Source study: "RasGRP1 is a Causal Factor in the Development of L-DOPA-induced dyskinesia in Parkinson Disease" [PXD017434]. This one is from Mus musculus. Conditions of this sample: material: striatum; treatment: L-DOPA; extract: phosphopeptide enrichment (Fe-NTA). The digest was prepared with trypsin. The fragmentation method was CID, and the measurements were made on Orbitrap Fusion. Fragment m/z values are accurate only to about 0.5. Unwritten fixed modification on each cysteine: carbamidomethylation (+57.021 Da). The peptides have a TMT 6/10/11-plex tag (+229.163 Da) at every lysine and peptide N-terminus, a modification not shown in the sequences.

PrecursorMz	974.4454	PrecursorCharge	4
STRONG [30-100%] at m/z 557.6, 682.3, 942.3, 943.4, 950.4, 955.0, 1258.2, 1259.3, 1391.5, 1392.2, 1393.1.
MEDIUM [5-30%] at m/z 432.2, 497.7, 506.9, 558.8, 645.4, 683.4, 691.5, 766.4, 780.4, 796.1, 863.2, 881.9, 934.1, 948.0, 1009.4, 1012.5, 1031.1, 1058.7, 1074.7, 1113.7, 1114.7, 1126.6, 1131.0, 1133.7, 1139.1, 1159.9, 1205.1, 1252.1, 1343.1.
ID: GPSPLVTMTPAVPAVT(+79.97)PVDEESS(+79.97)DGEPDQEAVQR
How sure: 20%
Competing matches: GPSPLVTMTPAVPAVT(+79.97)PVDEES(+79.97)SDGEPDQEAVQR (15%); GPSPLVTMT(+79.97)PAVPAVT(+79.97)PVDEESSDGEPDQEAVQR (10%); GPSPLVTMTPAVPAVTPVDEES(+79.97)S(+79.97)DGEPDQEAVQR (5%)
Positional isomers that this scan does not fully resolve.
Annotation (first sequence): 506.9 = b8^2+; 780.4 = b6; 942.3 = y8; 950.4 = p-H3PO4^4+; 1012.5 = b8; 1113.7 = b9; 1114.7 = b9 13C; 1258.2 = y22^2+; 1343.1 = y24^2+; 1391.5 = y25^2+